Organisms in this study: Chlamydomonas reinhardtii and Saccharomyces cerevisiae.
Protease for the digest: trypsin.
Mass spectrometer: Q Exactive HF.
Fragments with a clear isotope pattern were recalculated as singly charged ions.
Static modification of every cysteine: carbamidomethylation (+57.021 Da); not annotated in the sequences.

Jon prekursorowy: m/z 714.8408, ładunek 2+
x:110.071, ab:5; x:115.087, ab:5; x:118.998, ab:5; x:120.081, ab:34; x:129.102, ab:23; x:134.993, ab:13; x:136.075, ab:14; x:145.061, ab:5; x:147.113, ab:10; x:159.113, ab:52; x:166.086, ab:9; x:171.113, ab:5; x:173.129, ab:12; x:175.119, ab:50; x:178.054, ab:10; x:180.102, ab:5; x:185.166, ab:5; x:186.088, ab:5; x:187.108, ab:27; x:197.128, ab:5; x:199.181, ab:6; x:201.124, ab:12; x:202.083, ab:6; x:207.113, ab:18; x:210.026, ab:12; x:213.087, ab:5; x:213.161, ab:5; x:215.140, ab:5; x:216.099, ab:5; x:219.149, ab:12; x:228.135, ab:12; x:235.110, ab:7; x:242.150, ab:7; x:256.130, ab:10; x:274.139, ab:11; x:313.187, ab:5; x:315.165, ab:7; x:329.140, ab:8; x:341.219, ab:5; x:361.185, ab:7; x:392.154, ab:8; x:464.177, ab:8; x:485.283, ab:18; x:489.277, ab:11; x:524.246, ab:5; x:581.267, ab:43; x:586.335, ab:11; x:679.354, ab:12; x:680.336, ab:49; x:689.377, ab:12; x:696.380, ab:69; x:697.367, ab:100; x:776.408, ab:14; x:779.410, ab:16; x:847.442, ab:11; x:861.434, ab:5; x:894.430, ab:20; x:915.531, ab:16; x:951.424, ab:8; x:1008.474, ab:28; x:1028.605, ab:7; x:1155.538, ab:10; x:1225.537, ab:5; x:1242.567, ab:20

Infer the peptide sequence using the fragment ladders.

The precursor, m/z 714.8408 with charge state 2+, has neutral mass 1427.667 Da.

The y ladder begins at 19.018 (water plus a proton) and is read from the C-terminus:
y1 175.119: +156.101 = R
y? 361.185: +186.066 = a gap that fits W, or A + D, or E + G (order open)
y? 524.246: +163.061 = Y
y? 581.267: +57.021 = G
y? 680.336: +99.069 = V
y? 779.410: +99.074 = V
y? 894.430: +115.020 = D
y? 1008.474: +114.044 = N
y? 1155.538: +147.064 = F
y? 1242.567: +87.029 = S
Last y ion to whole peptide (MH+): 186.11 = a gap that fits S + V (order open)

Beginning at a proton (1.007), read the b ions from the N-terminus:
b2 187.108: +186.101 = a gap that fits S + V (order open)
b3 274.139: +87.031 = S

That gives {186.101}SFNDVVGY{186.066}R; these steps do not settle the rest.

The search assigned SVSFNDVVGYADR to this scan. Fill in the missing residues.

Gap 186.101 -> SV (186.100)
Gap 186.066 -> AD (186.064)
Peptide mass: 1427.668 Da (calculated).

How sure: 0.99
Peak labels:
120.08,immonium F
136.08,immonium Y
159.11,a2
175.12,y1
187.11,b2
207.11,internal SF-CO
235.11,internal SF
256.13,b3-H2O
274.14,b3
361.19,y3
464.18,internal SFND
524.25,y4
581.27,y5
680.34,y6
779.41,y7
894.43,y8
1008.47,y9
1155.54,y10
1225.54,y11-NH3
1242.57,y11